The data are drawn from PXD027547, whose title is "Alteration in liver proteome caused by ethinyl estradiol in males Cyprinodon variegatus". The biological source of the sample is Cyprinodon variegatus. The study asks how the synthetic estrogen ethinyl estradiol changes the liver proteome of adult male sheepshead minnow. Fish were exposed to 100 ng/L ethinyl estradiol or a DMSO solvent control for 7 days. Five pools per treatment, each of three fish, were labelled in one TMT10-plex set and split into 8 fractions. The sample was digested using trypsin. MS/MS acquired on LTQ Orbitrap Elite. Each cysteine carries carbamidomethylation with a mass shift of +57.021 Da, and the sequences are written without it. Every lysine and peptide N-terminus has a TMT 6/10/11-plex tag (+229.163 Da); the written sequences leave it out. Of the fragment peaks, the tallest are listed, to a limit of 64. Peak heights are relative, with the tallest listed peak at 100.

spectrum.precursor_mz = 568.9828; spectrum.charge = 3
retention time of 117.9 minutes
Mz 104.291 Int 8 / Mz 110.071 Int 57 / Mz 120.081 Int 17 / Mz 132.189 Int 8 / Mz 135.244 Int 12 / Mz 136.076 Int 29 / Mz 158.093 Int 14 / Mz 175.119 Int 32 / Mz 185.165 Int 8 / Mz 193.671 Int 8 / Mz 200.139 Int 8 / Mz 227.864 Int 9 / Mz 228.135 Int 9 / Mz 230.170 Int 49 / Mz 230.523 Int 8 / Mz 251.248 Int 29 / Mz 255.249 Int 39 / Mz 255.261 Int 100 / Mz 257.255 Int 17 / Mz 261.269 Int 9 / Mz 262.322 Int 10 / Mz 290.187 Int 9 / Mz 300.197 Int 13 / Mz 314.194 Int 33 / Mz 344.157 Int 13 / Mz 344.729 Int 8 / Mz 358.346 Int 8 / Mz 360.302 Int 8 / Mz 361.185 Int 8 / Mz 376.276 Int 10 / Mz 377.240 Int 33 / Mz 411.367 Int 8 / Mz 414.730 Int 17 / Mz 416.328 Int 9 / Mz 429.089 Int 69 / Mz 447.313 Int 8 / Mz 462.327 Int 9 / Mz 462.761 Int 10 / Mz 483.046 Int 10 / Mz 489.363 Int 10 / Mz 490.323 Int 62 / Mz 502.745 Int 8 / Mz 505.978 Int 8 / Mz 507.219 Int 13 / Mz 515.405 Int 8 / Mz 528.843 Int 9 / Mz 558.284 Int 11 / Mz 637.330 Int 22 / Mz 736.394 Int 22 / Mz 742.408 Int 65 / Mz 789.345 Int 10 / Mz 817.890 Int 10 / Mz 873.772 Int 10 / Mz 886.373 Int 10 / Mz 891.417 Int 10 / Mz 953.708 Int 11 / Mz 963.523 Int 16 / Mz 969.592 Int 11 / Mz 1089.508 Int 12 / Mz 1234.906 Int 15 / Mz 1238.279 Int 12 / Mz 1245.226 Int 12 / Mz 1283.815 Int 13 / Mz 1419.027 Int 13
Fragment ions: imm H at 110.071 | imm F at 120.081 | imm Y at 136.076 | y1-NH3 at 158.093 | y1 at 175.119 | tag ion at 230.170 | b3²⁺ at 314.194 | y3-NH3 at 344.157 | y3 at 361.185 | b1 at 377.240 | a2 at 462.327 | b2 at 490.323 | y4-NH3 at 507.219 | y5 at 637.330 | y6 at 736.394 | b4 at 742.408 | y8 at 963.523
Top candidate: FLHDNIVLYADR
Posterior probability: 0.99
Modified residues: only the fixed ones | Molecular formula: C76[13C]4H122N19[15N]O21 | Theoretical neutral mass: 1703.9198 Da | Explained intensity: 42% | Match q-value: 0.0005 | Source protein: 5-phosphohydroxy-L-lysine phospho-lyase (A0A3Q2DCD9) | Location: 84-95 | Organism: Cyprinodon variegatus | Observed mass: 1703.927 Da | Residues whose order the peaks leave open: N5-I6, L8-Y9, A10-D11